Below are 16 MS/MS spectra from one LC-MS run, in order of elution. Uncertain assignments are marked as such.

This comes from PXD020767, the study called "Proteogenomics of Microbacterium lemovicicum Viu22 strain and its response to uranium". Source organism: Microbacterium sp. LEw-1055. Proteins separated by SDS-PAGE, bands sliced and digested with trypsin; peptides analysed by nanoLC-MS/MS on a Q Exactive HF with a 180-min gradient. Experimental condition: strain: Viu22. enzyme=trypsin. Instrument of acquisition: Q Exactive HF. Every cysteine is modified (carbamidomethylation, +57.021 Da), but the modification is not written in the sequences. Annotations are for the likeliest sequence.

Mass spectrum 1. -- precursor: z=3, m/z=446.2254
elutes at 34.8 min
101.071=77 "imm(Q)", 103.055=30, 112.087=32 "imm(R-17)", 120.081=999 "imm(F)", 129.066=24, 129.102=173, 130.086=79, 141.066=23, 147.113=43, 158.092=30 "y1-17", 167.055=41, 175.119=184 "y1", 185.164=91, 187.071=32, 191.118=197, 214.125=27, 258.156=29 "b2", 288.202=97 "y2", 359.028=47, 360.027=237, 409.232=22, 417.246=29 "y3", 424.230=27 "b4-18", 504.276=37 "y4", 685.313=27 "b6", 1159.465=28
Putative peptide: RTPSQDFSEIR at M+1 [99%]
Modifications: none; Chemical formula: C56H90N18O20; Bond coverage: 6 of 10

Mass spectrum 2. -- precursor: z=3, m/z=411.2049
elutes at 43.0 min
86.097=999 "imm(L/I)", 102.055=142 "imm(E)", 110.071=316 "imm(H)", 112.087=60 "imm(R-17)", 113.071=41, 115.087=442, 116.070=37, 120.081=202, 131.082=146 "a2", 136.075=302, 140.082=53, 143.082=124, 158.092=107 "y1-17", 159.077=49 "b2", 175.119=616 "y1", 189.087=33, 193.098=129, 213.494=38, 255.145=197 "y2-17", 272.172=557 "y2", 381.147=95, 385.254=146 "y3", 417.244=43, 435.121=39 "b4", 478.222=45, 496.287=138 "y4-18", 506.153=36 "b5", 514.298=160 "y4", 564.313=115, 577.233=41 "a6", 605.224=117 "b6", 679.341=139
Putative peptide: ASHDAVIEIPR + an aluminium ion in place of three protons (+23.958 Da) (site open) [90%]

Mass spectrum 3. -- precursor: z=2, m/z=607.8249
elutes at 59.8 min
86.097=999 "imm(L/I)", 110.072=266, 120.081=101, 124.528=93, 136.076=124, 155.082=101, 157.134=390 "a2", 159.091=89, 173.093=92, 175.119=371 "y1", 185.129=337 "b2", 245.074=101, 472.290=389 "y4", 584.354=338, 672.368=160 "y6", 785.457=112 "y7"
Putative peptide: LAEDLAEPLSR at M+1 [99%]
Modifications: none; Chemical formula: C52H88N14O19; Bond coverage: 5 of 10

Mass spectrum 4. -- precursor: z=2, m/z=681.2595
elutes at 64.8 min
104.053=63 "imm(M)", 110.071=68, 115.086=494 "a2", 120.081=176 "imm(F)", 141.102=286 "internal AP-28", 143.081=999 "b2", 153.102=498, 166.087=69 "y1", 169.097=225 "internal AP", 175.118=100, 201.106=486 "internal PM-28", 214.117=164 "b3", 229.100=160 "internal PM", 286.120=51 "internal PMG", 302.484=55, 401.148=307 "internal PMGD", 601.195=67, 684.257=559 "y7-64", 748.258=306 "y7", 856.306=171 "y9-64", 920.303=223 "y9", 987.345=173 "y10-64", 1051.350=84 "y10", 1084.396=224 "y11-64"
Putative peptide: AAAPMGDPSGGM(+15.99)DF with a sodium ion in place of a proton (+21.982 Da); the site is not settled [40%]; or another sequence or form [60%]

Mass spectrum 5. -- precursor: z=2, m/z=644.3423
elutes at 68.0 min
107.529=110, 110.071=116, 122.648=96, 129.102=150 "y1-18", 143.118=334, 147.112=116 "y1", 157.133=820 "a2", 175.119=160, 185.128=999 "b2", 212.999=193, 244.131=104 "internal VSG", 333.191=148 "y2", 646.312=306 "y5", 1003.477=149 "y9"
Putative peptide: IAVSGVNPTDWK at M+1 [90%]
Modifications: none; Chemical formula: C58H91N15O18; Bond coverage: 5 of 11

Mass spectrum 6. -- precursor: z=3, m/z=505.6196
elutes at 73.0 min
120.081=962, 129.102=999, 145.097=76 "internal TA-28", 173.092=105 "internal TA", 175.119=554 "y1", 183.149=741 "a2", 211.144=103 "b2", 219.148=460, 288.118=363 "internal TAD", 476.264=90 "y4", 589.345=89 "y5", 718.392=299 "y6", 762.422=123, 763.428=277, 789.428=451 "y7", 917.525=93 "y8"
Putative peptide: PLTADVKAELMAVR at M+1 [99%]
Modifications: none; Chemical formula: C66H116N18O20S; Bond coverage: 7 of 13

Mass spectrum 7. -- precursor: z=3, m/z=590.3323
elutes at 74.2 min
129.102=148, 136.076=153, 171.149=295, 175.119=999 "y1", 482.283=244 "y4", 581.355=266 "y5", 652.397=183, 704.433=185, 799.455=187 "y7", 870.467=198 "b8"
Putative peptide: LSELDRGVVFAVAHVR at M+1 [90%]
Modifications: none; Chemical formula: C79H130N24O22; Bond coverage: 5 of 15

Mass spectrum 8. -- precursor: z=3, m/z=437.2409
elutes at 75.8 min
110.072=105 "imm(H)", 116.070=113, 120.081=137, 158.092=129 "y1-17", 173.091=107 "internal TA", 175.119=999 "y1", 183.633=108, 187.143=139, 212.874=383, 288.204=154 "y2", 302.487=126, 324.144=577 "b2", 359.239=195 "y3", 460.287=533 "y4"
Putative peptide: WHPDLSITALR at M+1 [99%]
Modifications: none; Chemical formula: C60H93N17O16; Bond coverage: 5 of 10

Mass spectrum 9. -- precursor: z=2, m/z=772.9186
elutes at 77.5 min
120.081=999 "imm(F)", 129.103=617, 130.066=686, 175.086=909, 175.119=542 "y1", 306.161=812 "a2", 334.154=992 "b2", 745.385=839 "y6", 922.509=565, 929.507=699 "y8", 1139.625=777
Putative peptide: FWAPLALSPEEKR at M+1 [90%]
Modifications: none; Chemical formula: C73H110N18O19; Bond coverage: 4 of 12

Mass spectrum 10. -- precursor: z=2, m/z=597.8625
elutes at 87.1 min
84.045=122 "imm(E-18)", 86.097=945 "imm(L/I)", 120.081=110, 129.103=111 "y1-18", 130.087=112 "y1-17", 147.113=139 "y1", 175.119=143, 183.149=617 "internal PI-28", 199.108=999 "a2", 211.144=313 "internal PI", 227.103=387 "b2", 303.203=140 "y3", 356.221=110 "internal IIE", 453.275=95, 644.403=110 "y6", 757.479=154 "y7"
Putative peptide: PEPIIELVGVK at M+1 [99%]
Modifications: none; Chemical formula: C56H96N12O16; Bond coverage: 5 of 10

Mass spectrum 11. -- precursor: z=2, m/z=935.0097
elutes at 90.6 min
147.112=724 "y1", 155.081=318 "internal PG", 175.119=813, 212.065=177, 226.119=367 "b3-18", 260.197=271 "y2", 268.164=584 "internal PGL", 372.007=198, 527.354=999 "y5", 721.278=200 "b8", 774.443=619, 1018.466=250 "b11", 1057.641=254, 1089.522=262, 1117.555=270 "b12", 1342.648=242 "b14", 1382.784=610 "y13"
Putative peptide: VSGGDAPDIAIVPQPGLLK and a sodium ion in place of a proton (+21.982 Da), position not fixed by the fragments [40%]; or another sequence or form [60%]

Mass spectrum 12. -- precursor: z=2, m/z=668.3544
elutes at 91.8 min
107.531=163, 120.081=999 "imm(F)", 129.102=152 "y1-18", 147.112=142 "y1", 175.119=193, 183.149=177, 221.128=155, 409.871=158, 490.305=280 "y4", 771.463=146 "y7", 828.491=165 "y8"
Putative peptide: EETFGPLAPVFK at M+1 [90%]
Modifications: none; Chemical formula: C64H95N13O18; Bond coverage: 4 of 11

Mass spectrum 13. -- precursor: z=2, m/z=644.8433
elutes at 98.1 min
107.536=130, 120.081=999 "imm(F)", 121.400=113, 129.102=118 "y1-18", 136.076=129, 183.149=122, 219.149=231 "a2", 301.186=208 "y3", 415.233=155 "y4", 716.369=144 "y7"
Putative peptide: VFDPLGIMNPGK at M+1 [90%]
Modifications: none; Chemical formula: C59H94N14O16S; Bond coverage: 3 of 11

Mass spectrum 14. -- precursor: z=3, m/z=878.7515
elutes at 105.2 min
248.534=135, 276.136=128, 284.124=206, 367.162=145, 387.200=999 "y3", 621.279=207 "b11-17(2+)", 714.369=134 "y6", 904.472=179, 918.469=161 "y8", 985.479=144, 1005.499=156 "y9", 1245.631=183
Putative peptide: SALEDDRSPWTDAAISGFIVDPDR at M+1 [60%]; or another sequence or form [40%]

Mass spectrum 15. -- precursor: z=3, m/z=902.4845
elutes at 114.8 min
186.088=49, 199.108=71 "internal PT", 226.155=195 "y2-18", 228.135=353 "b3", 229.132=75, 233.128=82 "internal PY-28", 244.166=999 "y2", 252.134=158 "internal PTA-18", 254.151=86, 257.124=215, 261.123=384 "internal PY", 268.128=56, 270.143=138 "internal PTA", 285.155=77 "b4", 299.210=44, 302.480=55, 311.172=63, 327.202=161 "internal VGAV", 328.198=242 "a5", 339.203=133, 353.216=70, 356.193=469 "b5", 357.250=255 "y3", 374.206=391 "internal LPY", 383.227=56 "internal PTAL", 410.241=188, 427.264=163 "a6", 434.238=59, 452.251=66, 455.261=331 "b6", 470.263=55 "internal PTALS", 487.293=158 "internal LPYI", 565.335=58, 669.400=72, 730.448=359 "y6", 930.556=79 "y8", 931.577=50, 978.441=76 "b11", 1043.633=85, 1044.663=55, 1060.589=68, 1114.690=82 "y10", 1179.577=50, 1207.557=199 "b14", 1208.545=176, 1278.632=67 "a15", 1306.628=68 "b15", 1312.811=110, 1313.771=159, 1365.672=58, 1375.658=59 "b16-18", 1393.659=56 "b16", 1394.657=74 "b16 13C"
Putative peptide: GAVGAVVGTEDASAVSPTALSLPYILPK with a sodium ion in place of a proton (+21.982 Da) (unlocalised) [90%]

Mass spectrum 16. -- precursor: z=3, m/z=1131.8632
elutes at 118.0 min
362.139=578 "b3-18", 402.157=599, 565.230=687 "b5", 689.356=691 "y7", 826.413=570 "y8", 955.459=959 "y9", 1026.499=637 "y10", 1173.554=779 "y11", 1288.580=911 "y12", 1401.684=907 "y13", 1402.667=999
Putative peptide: YSENAVNTVAANADEAEQLLDFAEHGAAVSER at M+2 [85%]; or another sequence or form [15%]
Modifications: none; Chemical formula: C143H219N41O55; Bond coverage: 8 of 31